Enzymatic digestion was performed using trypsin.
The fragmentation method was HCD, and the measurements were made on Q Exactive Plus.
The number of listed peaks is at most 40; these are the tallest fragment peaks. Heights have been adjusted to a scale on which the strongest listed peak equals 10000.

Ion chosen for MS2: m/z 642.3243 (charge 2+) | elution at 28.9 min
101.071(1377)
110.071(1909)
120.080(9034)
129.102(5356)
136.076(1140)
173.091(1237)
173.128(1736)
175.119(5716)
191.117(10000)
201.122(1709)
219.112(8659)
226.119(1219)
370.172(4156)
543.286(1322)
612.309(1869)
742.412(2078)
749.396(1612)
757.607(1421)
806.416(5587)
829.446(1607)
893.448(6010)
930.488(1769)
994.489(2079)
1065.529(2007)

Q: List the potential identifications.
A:
* AFATSGGAIM[+15.9949]SVR (confident, 99%)

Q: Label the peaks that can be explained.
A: 120.080 -> imm(F); 173.091 -> int AT; 175.119 -> y1; 191.117 -> a2; 219.112 -> b2; 749.396 -> y7; 806.416 -> y8; 829.446 -> y9-CH4SO; 893.448 -> y9; 994.489 -> y10; 1065.529 -> y11

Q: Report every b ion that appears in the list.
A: b2.

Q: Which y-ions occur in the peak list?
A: y1, y7, y8, y9, y10 and y11.

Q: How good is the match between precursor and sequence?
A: Calculated m/z: 642.3243; error: +0.1 ppm.